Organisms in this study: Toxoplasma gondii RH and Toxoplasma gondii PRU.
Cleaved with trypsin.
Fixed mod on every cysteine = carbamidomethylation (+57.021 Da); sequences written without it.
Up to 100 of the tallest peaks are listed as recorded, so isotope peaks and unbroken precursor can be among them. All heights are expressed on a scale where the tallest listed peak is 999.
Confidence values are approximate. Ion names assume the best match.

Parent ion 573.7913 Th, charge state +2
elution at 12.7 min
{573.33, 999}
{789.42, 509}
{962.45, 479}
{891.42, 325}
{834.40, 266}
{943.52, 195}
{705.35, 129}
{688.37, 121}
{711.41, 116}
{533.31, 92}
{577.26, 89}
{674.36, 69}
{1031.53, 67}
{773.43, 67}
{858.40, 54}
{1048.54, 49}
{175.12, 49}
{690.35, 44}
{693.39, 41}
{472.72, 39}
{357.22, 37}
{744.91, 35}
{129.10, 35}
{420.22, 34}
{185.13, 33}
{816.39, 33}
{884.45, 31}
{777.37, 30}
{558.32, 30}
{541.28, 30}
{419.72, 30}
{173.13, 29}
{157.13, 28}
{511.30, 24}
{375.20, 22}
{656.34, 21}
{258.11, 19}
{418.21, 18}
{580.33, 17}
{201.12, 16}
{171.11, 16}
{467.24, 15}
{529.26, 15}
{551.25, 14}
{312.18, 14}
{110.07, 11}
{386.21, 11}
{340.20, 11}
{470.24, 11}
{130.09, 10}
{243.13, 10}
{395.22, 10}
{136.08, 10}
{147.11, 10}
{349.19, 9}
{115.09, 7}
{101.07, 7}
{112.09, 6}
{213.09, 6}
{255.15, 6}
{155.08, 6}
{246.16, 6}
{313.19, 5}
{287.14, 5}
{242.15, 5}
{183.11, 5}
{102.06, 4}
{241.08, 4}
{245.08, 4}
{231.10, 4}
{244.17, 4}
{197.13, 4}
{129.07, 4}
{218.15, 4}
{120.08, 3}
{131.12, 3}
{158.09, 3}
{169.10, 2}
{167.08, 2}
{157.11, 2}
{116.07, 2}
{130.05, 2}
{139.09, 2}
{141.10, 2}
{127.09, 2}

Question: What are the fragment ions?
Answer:
962.45  y10
891.42  y9
834.40  y8
577.26  y5
175.12  y1
690.35  y6
472.72  y10-H2O^2
185.13  b2
816.39  y8-H2O
777.37  y7
173.13  int. SL-CO
157.13  a2
375.20  y3
201.12  int. SL
101.07  int. AG-CO
112.09  imm R-NH3
313.19  b4
287.14  y2-NH3
183.11  int. SL-H2O
102.06  imm E
129.07  int. AG
158.09  y1-NH3
157.11  y1-H2O

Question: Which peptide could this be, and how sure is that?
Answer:
  LAAGGSLSDAER [99%]

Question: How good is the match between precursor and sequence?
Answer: m/z (calc) = 573.7911; error = +0.3 ppm.